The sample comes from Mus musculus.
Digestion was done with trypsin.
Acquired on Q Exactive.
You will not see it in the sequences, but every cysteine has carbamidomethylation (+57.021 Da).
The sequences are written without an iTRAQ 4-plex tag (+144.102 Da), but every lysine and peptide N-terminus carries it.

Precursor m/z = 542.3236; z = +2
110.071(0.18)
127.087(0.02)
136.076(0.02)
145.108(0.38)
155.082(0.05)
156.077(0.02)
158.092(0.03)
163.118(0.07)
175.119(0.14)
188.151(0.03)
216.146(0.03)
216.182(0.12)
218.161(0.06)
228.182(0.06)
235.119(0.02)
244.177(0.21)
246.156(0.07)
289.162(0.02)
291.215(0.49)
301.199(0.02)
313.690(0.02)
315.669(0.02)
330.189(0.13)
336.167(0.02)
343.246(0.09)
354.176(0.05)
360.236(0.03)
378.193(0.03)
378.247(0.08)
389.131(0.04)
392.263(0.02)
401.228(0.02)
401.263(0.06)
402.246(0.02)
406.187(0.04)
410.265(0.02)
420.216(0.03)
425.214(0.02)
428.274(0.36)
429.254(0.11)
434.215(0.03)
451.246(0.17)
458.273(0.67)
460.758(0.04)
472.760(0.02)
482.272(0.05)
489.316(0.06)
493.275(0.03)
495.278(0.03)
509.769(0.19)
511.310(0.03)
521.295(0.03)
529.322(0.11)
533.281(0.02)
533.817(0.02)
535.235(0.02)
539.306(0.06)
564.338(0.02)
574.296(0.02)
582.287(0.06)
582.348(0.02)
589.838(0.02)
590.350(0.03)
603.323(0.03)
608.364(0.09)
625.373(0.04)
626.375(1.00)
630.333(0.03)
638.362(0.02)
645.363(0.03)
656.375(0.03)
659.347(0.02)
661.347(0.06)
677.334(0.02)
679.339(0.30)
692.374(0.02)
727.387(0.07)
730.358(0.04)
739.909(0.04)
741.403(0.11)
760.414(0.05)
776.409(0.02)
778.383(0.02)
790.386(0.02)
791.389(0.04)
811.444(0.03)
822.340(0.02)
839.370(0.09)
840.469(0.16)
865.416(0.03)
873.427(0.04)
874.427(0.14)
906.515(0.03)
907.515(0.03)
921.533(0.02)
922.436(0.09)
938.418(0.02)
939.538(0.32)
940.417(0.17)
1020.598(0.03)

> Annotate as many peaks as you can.
291.215 (y1) | 428.274 (y2) | 529.322 (y3) | 626.375 (y4) | 313.690 (y4++) | 741.403 (y5) | 840.469 (y6) | 244.177 (b1) | 343.246 (b2) | 458.273 (b3) | 656.375 (b5) | 410.265 (y2-H2O) | 511.310 (y3-H2O) | 608.364 (y4-H2O) | 638.362 (b5-H2O) | 216.182 (a1) | 336.167 (int. PTH) | 110.071 (immonium H) | 145.108 (intact tag)

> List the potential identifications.
VVDPTHK (0.99)

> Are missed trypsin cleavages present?
Zero missed sites.

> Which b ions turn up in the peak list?
b1, b2, b3 and b5.